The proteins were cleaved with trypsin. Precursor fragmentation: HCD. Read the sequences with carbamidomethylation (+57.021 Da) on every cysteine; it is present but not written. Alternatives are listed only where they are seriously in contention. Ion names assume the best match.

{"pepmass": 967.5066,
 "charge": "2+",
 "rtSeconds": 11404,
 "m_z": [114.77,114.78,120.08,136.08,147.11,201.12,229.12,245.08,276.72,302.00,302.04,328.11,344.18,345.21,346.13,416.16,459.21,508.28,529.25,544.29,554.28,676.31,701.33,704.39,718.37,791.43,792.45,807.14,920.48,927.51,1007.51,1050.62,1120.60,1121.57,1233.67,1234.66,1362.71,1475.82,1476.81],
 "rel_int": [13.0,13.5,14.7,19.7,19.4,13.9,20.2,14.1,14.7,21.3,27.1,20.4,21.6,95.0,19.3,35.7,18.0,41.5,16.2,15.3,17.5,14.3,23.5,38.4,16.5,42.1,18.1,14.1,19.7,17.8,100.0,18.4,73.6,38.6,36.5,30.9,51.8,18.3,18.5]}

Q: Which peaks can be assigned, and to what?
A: 147.11 y(1) +K, 345.21 y(3) +PT, 508.28 y(4) +Y, 704.39 y(6) +PV, 791.43 y(7) +S, 920.48 y(8) +E, 1007.51 y(9) +S, 1120.60 y(10) +L, 1233.67 y(11) +L, 1362.71 y(12) +E, 1475.82 y(13) +L, 229.12 b(2) +IN(deam), 459.21 b(4) +ET, 701.33 b(6) +LE, 927.51 b(8) +LL, 554.28 b(5)-H2O, 201.12 a(2), 245.08 int N(deam)E, 328.11 int N(deam)ET-H2O, 344.18 int ETL, 346.13 int N(deam)ET, 136.08 Imm-Y

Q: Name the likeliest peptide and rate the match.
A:
  IN(deam)ETLELLSESPVYPTK - firm

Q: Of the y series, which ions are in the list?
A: y1, y3, y4, y6, y7, y8, y9, y10, y11, y12 and y13.